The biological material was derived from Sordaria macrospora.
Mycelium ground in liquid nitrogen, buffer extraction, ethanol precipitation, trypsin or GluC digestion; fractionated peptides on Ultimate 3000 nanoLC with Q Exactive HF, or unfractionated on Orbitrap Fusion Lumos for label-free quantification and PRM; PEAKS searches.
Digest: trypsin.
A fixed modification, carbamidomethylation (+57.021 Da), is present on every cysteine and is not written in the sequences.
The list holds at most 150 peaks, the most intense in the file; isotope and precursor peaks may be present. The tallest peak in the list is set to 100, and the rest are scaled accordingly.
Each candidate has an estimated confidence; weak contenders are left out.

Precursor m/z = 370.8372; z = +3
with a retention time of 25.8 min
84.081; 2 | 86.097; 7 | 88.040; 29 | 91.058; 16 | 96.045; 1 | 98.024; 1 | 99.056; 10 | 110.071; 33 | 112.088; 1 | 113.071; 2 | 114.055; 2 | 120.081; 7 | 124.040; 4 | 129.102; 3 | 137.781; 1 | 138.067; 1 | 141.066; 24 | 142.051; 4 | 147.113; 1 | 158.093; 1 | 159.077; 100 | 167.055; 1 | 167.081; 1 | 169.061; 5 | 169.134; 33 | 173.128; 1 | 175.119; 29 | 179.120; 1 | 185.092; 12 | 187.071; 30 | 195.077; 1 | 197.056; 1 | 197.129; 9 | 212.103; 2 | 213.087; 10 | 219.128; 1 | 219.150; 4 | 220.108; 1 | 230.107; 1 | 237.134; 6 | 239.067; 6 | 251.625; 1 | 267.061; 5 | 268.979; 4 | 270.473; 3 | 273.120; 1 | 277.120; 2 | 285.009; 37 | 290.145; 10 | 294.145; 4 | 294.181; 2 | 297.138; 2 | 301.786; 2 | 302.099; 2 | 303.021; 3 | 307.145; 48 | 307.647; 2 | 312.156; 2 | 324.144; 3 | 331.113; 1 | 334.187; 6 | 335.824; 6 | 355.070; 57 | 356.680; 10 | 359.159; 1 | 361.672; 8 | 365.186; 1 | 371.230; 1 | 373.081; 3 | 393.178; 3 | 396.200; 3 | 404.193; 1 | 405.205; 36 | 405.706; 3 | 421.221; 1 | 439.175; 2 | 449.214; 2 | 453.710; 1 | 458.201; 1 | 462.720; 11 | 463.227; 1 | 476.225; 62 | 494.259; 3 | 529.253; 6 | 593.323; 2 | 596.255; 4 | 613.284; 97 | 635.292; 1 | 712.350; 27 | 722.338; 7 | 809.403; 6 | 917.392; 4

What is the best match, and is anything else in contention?
DADPVHWDR (firm, 99%)

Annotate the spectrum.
[(159.077, "a2"), (613.284, "y4"), (476.225, "y3"), (307.145, "y4++"), (405.205, "y6++"), (169.134, "int. PV-CO"), (110.071, "immonium H"), (187.071, "b2"), (175.119, "y1"), (88.040, "a1"), (712.350, "y5"), (185.092, "int. DP-CO"), (462.720, "y7++"), (290.145, "y2"), (356.680, "y5++"), (213.087, "int. DP"), (197.129, "int. PV"), (334.187, "int. PVH"), (809.403, "y6"), (237.134, "int. VH"), (169.061, "b2-H2O"), (596.255, "y4-NH3"), (396.200, "y6-H2O++"), (324.144, "int. HW"), (270.473, "y6+++"), (405.706, "y6++ M+1"), (307.647, "y4++ M+1"), (439.175, "int. HWD"), (449.214, "int. DPVH"), (302.099, "b3"), (312.156, "int. DPV"), (273.120, "y2-NH3"), (635.292, "int. PVHWD"), (112.088, "immonium R-NH3"), (453.710, "y7-H2O++"), (158.093, "y1-NH3")]